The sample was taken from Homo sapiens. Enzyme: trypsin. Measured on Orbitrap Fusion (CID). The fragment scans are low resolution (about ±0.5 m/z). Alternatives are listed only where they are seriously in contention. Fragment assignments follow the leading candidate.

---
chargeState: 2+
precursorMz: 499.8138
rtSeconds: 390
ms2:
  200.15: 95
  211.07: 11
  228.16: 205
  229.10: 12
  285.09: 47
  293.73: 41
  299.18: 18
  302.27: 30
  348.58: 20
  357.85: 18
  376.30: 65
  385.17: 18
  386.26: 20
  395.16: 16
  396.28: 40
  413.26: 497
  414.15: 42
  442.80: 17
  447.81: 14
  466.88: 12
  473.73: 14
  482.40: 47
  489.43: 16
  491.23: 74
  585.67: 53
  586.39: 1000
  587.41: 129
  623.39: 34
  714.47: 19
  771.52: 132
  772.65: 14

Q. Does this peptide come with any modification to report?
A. Yes, it bears a TMT 6/10/11-plex tag on K7.

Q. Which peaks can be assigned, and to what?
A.
| m/z | ion |
|---|---|
| 376.30 | y1 |
| 489.43 | y2 |
| 586.39 | y3 |
| 771.52 | y5 |
| 228.16 | b2 |
| 285.09 | b3 |
| 413.26 | b4 |
| 623.39 | b6 |
| 396.28 | b4-NH3 |
| 200.15 | a2 |
| 414.15 | b4 iso1 |
| 587.41 | y3 iso1 |
| 772.65 | y5 iso1 |

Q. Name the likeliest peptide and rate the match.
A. NLGQPIK[TMT6plex] (almost certain, 99%)

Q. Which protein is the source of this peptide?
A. Heat shock 70 kDa protein 4 (HSPA4, P34932), residues 680 to 686.

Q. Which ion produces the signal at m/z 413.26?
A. The annotation at m/z 413.26 is b4, which stands for the first 4 residues (NLGQ), charge 1+.

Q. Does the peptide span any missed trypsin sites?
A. No missed sites.

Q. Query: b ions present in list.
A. b2, b3, b4 and b6.